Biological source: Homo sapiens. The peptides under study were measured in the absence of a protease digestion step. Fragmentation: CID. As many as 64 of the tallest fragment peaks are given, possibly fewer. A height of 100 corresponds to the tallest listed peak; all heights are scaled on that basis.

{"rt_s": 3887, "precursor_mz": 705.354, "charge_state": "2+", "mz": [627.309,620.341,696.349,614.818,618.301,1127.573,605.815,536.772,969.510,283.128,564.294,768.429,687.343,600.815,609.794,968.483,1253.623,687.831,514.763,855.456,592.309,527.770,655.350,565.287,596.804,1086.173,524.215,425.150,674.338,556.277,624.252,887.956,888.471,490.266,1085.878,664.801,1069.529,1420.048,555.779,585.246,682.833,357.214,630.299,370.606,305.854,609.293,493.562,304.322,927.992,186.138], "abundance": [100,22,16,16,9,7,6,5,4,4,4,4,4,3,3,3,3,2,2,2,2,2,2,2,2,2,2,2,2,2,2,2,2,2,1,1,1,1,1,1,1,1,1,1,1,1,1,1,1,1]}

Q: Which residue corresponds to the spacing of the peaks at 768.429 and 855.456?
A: Gap: 87.027 | Match: serine (S) | Residue mass: 87.032

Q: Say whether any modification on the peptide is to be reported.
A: Modifications to report: none.

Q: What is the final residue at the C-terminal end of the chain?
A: Y = tyrosine.

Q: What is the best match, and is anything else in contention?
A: {"GVPSTGRISNSATY": 0.99}

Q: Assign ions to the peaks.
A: y2 at 283.128 | b12-NH3(2+) at 555.779 | b12-NH3(2+) isotope at 556.277 | b12(2+) at 564.294 | b13-H2O(2+) at 605.815 | b13(2+) at 614.818 | y12-H2O(2+) at 618.301 | y6-H2O at 624.252 | y12(2+) at 627.309 | b7 at 655.350 | prec-H2O(2+) at 696.349 | b8 at 768.429 | b9 at 855.456 | y9 at 968.483 | b10 at 969.510 | y10 at 1069.529 | b12 at 1127.573 | y12 at 1253.623

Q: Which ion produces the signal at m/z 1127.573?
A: m/z 1127.573, ion b12, the first 12 residues (GVPSTGRISNSA), charge 1+.